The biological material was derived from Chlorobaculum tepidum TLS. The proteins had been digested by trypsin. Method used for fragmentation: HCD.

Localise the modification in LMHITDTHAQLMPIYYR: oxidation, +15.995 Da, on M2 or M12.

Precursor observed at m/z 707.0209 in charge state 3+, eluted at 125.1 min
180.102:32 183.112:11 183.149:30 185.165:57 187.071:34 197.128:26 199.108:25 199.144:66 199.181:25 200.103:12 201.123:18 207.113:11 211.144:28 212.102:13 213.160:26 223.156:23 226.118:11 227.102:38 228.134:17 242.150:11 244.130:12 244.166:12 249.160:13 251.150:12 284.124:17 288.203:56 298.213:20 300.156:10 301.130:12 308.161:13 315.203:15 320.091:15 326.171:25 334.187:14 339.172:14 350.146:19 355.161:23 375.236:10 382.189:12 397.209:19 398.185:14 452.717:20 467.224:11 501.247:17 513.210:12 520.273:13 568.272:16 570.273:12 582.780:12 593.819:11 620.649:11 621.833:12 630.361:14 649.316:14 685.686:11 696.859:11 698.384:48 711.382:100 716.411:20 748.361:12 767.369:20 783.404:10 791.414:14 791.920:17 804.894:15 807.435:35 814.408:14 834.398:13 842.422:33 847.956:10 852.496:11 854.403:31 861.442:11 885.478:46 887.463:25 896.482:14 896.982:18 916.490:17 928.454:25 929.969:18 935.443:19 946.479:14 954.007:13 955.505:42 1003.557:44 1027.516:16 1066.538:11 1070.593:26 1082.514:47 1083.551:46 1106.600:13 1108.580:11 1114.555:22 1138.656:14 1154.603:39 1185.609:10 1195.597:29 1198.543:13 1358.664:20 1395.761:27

Localization to M2 is in line with y6 at 842.422, y7 at 955.505 and y9 at 1154.603; localization to M12 is not. Modified at M2: LM[Oxidation]HITDTHAQLMPIYYR.

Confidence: very high
Peak labels:
ion	m/z
y3	501.247
y5	711.382
y6	842.422
y7	955.505
y9	1154.603
y11²⁺	696.859
y13²⁺	804.894
y14²⁺	861.442
y15²⁺	929.969
b3	398.185
b10²⁺	582.780
y8-NH3	1066.538
b2-CH4SO	197.128
b3-CH4SO	334.187
precursor-CH4SO³⁺	685.686